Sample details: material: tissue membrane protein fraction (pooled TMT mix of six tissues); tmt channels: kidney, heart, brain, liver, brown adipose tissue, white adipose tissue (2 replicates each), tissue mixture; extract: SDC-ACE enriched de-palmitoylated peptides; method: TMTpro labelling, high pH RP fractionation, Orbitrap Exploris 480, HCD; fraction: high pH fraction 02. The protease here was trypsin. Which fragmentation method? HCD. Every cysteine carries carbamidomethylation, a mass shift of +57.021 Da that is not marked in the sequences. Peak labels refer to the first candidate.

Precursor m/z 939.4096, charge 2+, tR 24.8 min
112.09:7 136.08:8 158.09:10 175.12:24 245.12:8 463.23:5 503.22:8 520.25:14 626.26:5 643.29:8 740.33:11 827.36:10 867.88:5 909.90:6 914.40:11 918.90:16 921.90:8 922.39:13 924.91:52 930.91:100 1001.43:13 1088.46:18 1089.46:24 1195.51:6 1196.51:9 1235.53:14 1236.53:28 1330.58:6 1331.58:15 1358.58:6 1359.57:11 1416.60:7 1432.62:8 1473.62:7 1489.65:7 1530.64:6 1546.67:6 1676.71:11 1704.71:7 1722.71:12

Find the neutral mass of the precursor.
Applying (m/z − 1.00728) × 2 yields 1876.805 Da.

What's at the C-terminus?
Arginine (R).

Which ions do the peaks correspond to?
* 175.12 = y1 +R
* 463.23 = y5
* 520.25 = y6 +G
* 740.33 = y8 +GY
* 827.36 = y9 +S
* 914.40 = y10 +S
* 1001.43 = y11 +S
* 1088.46 = y12 +S
* 1235.53 = y13 +F
* 643.29 = b9
* 1195.51 = b15
* 1358.58 = b16 +Y
* 158.09 = y1-NH3
* 245.12 = y2-NH3
* 503.22 = y6-NH3
* 626.26 = b9-NH3
* 1330.58 = a16
* 112.09 = Imm-R-NH3
* 136.08 = Imm-Y
* 1089.46 = y12 13C
* 1196.51 = b15 13C

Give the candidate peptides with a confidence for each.
SGGGGGGGRFSSSSGYGGGSSR
Confidence: 0.99

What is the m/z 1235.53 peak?
Ion: y13. m/z: 1235.53. Corresponds to the last 13 residues (FSSSSGYGGGSSR), charge 1+.

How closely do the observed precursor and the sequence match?
By calculation the m/z is 939.4097, which means an error of -0.1 ppm.

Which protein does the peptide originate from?
Keratin, type I cytoskeletal 9 (KRT9, P35527, Homo sapiens), residues 38 to 59.

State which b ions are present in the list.
b9, b15 and b16.